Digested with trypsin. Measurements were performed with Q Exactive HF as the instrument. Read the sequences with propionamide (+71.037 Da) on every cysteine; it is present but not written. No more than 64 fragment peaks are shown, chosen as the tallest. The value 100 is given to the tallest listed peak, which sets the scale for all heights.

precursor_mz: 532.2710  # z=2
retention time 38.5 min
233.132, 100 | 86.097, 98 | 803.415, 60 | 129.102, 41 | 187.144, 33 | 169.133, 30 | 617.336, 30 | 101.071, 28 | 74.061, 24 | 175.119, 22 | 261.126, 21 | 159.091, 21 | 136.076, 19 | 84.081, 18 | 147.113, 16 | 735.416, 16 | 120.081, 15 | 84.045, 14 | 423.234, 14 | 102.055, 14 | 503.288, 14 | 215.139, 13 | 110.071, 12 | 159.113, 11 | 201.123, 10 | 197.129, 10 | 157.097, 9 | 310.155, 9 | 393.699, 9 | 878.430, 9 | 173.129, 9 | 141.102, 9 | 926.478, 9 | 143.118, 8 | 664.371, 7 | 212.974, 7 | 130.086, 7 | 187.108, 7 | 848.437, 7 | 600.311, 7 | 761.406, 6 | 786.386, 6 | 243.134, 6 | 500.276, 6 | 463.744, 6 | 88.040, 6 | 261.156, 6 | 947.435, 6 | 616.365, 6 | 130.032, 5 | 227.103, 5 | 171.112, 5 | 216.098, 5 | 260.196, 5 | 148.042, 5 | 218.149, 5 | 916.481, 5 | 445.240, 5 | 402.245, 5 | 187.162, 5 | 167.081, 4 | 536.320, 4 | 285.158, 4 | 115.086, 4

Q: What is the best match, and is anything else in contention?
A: M(+15.99)IWNTNLR (confident)

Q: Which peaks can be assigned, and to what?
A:
233.132	a2
86.097	imm(L/I)
803.415	y6
617.336	y5
74.061	imm(T)
175.119	y1
261.126	b2
159.091	imm(W)
503.288	y4
197.129	b2-64
393.699	y6-17^2
600.311	y5-17
786.386	y6-17
216.098	internal-NT
402.245	y3

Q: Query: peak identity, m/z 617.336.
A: m/z 617.336 represents y5, namely the last 5 residues (NTNLR), charge 1+.

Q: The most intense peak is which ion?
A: m/z 233.132 is assigned as a2, that is, the first 2 residues (MI), charge 1+, minus CO.

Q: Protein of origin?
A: Ammonium transporter Rh type C (RHCG, Q2T9S6), residues 1 to 8.